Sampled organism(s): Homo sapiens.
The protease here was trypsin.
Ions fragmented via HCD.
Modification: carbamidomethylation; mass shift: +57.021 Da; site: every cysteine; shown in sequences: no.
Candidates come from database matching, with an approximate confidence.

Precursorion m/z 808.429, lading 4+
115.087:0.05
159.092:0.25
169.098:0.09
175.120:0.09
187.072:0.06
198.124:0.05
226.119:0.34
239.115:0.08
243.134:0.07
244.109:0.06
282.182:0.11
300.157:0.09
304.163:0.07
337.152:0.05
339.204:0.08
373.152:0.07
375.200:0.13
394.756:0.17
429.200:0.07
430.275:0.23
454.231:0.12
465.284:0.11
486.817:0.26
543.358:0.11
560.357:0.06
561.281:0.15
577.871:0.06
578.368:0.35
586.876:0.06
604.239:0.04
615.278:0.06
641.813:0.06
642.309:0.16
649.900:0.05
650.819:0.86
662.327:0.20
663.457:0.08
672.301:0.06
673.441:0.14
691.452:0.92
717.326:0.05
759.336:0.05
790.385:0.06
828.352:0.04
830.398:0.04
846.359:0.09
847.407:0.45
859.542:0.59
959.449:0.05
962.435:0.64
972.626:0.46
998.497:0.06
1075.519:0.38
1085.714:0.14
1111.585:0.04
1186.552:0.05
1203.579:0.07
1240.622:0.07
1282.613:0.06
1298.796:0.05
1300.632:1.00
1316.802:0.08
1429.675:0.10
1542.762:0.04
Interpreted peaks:
- imm(W), 159.092
- internal PA, 169.098
- y1, 175.120
- internal GE, 187.072
- internal PQ-CO, 198.124
- internal PQ, 226.119
- b2, 239.115
- internal EL, 243.134
- internal GW, 244.109
- internal LPA, 282.182
- internal GEL, 300.157
- y2, 304.163
- internal PQI, 339.204
- internal WGE, 373.152
- y3, 375.200
- b7²⁺, 394.756
- internal GELE, 429.200
- b8²⁺, 430.275
- internal PQID, 454.231
- b4, 465.284
- b9²⁺, 486.817
- b10²⁺, 543.358
- b5-H2O, 560.357
- y4, 561.281
- b11-H2O²⁺, 577.871
- b5, 578.368
- b11²⁺, 586.876
- y11-H2O²⁺, 641.813
- y11-NH3²⁺, 642.309
- b13-H2O²⁺, 649.900
- y11²⁺, 650.819
- y5, 662.327
- a6, 663.457
- b6-H2O, 673.441
- b6, 691.452
- y6, 790.385
- y7, 847.407
- b8, 859.542
- y8, 962.435
- b9, 972.626
- y9, 1075.519
- b10, 1085.714
- y10-NH3, 1186.552
- y10, 1203.579
- y11-H2O, 1282.613
- b13-H2O, 1298.796
- y11, 1300.632
- b13, 1316.802
- y12, 1429.675
- y13, 1542.762
ID: HTLLLLPALLSSGWGELEPQIDGQTWAER
Posterior probability: 0.99
Competing matches: none
Molecular formula: C147H228N38O44
Calculated mass: 3229.6772 Da
Matched intensity: 93%
Bond coverage: 23 of 28
Protein match: Transmembrane protein 25 (TMEM25, Q86YD3)
Position in protein: 12-40
Measured neutral mass: 3229.687 Da